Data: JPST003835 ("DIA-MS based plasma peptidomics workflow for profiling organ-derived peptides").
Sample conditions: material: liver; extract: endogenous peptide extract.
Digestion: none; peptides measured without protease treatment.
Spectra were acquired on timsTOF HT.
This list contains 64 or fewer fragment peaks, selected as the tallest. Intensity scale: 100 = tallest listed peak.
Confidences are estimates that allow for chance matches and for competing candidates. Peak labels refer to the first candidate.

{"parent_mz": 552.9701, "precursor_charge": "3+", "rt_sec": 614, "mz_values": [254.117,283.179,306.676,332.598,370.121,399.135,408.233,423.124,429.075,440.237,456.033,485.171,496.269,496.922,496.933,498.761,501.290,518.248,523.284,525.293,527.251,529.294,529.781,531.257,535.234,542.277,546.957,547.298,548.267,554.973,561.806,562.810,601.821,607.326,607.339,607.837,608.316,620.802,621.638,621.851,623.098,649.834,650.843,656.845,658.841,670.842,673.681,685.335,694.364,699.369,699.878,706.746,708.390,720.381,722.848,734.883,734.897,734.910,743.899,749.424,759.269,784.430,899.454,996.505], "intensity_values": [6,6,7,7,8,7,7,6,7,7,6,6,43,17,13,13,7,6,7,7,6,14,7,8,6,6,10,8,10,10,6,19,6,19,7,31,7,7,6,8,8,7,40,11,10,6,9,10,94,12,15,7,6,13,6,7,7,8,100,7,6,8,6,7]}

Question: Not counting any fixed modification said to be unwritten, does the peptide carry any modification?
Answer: No modification to report.

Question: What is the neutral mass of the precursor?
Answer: Computed: 1655.888 Da. Method: (m/z − 1.00728) × 3.

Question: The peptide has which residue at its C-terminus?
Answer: It is alanine (A).

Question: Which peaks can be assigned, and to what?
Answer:
- 501.290: y9^2
- 607.326: y11^2 +PD
- 650.843: y12^2 +S
- 694.364: y13^2 +S
- 743.899: y14^2 +V
- 496.269: y14^3
- 529.294: y15^3 +V
- 784.430: b8
- 899.454: b9 +D
- 670.842: b13^2
- 720.381: b14^2 +V
- 734.897: y14-18^2
- 523.284: b6-18
- 548.267: b11-17^2
- 546.957: precursor-18^3
- 547.298: precursor-17^3

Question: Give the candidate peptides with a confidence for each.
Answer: {"AVVSSPDKDRGEVVKA": "99%"}